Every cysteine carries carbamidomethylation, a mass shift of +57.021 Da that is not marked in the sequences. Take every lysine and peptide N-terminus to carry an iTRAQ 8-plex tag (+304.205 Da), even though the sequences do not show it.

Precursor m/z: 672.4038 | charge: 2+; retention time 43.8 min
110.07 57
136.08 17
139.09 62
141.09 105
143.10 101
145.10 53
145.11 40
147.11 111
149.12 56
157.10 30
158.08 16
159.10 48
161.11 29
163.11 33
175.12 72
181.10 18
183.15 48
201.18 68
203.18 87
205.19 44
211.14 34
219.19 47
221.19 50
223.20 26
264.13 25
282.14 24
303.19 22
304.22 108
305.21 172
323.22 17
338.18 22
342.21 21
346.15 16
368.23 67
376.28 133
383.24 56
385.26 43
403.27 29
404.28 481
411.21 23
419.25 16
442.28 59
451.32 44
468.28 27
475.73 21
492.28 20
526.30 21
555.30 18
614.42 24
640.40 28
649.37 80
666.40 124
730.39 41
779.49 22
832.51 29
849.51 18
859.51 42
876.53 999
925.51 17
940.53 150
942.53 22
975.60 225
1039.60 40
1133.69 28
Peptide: VPIPTM(ox)PIR
Conf.: 98%
Modified residues: oxidation on M6 | Molecular formula: C54[13C]7H106N15[15N]O15S | Theoretical neutral mass: 1342.7949 Da | Error: -1.4 ppm | Bond coverage: 4 of 8 | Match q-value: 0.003 | Taxon: Sus scrofa | Measured neutral mass: 1342.793 Da | Order taken from the database: P2-I3, P4-M6, P7-I8
Fragment assignments: 876.53 -> y8-CH4SO, 940.53 -> y8, 376.28 -> a1, 666.40 -> y6-CH4SO, 175.12 -> y1, 368.23 -> y3-NH3, 385.26 -> y3, 730.39 -> y6, 640.40 -> p-CH4SO^2+, 614.42 -> b3, 346.15 -> PTM(ox) internal

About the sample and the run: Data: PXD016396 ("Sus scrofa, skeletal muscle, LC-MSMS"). Species: Sus scrofa domesticus. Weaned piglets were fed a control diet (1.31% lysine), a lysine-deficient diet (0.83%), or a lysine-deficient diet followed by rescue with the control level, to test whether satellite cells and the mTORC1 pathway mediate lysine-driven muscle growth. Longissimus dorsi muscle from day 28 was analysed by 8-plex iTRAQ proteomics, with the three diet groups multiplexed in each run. Recorded for this sample: run type: fraction series; strain: Duroc x Landrace x Large White crossbred; material: longissimus dorsi skeletal muscle; multiplexed diets: control (1.31% lysine), lysine deficiency (0.83% lysine), lysine rescue, pooled reference; fraction: 14. Peptides were generated by digestion with trypsin. Fragmentation by HCD; spectra measured on Orbitrap Fusion.